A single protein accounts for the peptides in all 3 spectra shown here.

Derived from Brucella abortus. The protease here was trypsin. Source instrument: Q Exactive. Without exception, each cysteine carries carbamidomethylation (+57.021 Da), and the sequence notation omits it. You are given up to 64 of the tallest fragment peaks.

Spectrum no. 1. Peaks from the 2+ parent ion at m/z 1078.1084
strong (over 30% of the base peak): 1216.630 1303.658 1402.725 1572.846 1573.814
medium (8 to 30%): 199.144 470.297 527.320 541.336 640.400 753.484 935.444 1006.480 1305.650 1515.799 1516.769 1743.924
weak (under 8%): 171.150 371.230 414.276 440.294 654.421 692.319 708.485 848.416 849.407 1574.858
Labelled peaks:
| m/z | ion |
|---|---|
| 692.32 | y5 |
| 848.42 | y7 +GV |
| 935.44 | y8 +S |
| 1006.48 | y9 +A |
| 1216.63 | y11 +PL |
| 1303.66 | y12 +S |
| 1402.73 | y13 +V |
| 1515.80 | y14 +L |
| 1572.85 | y15 +G |
| 199.14 | b2 +VV |
| 470.30 | b5 +ITG |
| 640.40 | b7 +LG |
| 753.48 | b8 +L |
| 171.15 | a2 |
| 371.23 | int VITG |
Matches: {"VVITGLGLVSPLASGVEETWK": "high"}

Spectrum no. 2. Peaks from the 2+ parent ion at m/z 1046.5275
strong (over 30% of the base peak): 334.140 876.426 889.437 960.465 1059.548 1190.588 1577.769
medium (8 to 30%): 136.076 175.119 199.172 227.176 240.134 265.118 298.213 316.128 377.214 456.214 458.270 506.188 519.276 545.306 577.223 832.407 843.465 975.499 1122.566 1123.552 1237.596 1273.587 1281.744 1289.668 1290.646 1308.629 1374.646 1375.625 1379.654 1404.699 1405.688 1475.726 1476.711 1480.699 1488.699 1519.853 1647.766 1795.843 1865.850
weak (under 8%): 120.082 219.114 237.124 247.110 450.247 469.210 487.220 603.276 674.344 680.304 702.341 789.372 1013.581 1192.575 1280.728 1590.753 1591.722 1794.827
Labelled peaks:
| m/z | ion |
|---|---|
| 175.12 | y1 +R |
| 458.27 | y4 +PVS |
| 545.31 | y5 +S |
| 674.34 | y6 +E |
| 832.41 | y8 +GT |
| 889.44 | y9 +G |
| 960.47 | y10 +A |
| 1059.55 | y11 +V |
| 1190.59 | y12 +M |
| 1289.67 | y13 +V |
| 1404.70 | y14 +D |
| 1475.73 | y15 +A |
| 1590.75 | y16 +D |
| 1647.77 | y17 +G |
| 1794.83 | y18 +F |
| 1865.85 | y19 +A |
| 227.18 | b2 +LI |
| 298.21 | b3 +A |
| 120.08 | Imm-F |
| 1795.84 | y18 13C |
Matches: {"LIAFGDADVMVAGGTESPVSR": "high"}
Further peaks fit a co-eluting peptide: YTSYPTAADFVPVGMDTTR, charge 2, m/z 1046.49; its peaks: b2 265.12, y3 377.21, y6 680.30, y8 876.43, y9 975.50, y10 1122.57, y11 1237.60, y12 1308.63, y15 1577.77

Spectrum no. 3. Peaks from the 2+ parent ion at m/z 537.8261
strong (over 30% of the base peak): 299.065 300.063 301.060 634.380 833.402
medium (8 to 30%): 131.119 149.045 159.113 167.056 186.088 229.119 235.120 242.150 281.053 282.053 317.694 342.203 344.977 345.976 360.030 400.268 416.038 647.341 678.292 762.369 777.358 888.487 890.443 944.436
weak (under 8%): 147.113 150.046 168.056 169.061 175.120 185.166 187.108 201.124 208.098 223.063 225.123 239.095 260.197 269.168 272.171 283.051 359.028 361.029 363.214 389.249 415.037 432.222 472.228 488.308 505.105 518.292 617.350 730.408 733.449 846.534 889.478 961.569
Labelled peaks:
| m/z | ion |
|---|---|
| 175.12 | y1 +R |
| 272.17 | y2 +P |
| 400.27 | y3 +K |
| 269.17 | y4(2+) +H |
| 634.38 | y5 +P |
| 317.69 | y5(2+) |
| 733.45 | y6 +V |
| 846.53 | y7 +L |
| 961.57 | y8 +D |
| 229.12 | b2 +ID |
| 342.20 | b3 +L |
| 617.35 | y5-NH3 |
| 201.12 | a2 |
| 363.21 | int PHK |
Matches: {"IDLVPHKPR": "high"}
Further peaks fit a co-eluting peptide: LQADEETLR, charge 2, m/z 537.78; its peaks: b2 242.15, y3 389.25, y4 518.29, y5 647.34, y6 762.37, y7 833.40

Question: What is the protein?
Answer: 3-oxoacyl-[acyl-carrier-protein] synthase 2 (fabF, Q57EQ6).

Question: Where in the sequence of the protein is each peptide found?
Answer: VVITGLGLVSPLASGVEETWK (4-24), LIAFGDADVMVAGGTESPVSR (183-203), IDLVPHKPR (384-392).

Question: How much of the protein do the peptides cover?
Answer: 12%, that is 51 of 420 residues.